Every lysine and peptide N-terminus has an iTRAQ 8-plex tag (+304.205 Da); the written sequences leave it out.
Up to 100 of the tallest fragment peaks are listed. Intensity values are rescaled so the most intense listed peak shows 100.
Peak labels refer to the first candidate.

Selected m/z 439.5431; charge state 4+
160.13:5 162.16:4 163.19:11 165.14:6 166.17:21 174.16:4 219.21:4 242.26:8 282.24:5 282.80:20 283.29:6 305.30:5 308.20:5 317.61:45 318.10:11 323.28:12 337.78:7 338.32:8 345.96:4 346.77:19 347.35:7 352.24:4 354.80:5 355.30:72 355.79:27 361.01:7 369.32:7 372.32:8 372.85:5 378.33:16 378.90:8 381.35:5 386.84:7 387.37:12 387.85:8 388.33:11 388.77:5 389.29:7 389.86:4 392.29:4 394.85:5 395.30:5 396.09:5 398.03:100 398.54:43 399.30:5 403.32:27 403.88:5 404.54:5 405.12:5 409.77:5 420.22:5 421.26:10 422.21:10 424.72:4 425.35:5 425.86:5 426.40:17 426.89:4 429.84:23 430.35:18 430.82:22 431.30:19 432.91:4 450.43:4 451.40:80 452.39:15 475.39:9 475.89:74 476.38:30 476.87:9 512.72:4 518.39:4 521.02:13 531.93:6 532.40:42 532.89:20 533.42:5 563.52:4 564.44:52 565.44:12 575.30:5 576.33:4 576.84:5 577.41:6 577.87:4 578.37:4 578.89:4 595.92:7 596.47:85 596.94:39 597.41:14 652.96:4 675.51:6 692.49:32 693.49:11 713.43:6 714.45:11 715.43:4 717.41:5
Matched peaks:
* 451.40 = y1
* 564.44 = y2
* 282.80 = y2 2+
* 692.49 = y3
* 346.77 = y3 2+
* 403.32 = y4 2+
* 426.40 = b2 2+
* 475.89 = b3 2+
* 532.40 = b4 2+
* 596.47 = b5 2+
* 452.39 = y1 isotope
* 565.44 = y2 isotope
* 693.49 = y3 isotope
Top candidate: KNVLQLK [0.99]
Molecular formula: C59[13C]21H143N20[15N]3O19
Calculated monoisotopic mass: 1754.1546 Da
Precursor error: -6.4 ppm
Backbone bonds with an ion: 5 of 6
Taxon: Mus musculus
Precursor neutral mass: 1754.143 Da

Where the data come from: Sample source (organism): Mus musculus. Sample details: strain: Ht22; material: cells; extract: PI3K p85 immunoprecipitate; mixed channels: astrocyte conditioned media x3, cell-free media x3, blocking-peptide negative control. Digest: trypsin. Note that the data were acquired on Orbitrap Fusion with CID fragmentation. The fragment scans are low resolution (about ±0.5 m/z).